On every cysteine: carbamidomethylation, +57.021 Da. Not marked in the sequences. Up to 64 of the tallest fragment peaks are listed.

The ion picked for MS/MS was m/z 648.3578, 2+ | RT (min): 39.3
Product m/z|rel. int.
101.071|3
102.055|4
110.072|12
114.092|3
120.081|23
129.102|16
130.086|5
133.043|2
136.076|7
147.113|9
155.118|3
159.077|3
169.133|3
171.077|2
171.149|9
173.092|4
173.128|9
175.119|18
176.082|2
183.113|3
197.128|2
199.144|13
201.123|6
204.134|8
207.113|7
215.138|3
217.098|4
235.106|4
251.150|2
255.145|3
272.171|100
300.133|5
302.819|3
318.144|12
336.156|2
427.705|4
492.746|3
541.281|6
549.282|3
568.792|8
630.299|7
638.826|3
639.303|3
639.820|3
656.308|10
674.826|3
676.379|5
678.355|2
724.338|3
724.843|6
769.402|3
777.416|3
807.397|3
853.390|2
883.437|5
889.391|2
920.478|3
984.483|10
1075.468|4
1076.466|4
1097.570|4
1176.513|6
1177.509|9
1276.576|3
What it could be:
#1 VVITNLN[Deamidated]GHTAR 0.99
Modifications: deamidation on N7 | Formula: C55H94N18O18 | Calculated mass: 1294.6993 Da | Precursor error: +1.3 ppm | Matched intensity: 21% | Cleavages seen: 6 of 11 | Neutral mass: 1294.701 Da | Stretches of unproven order: N5-L6, G8-A11
Peak annotations: 110.072 = imm H, 171.149 = a2, 175.119 = y1, 199.144 = b2, 492.746 = y9++, 541.281 = y5, 549.282 = y10++, 656.308 = y6, 883.437 = y8, 984.483 = y9, 1097.570 = y10

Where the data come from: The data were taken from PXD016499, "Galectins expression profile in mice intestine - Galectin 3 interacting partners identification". The origin of the sample is Mus musculus. Sample details: strain: C57BL/6; material: jejunum enterocytes. Proteolytic enzyme: trypsin. Precursor fragmentation: HCD.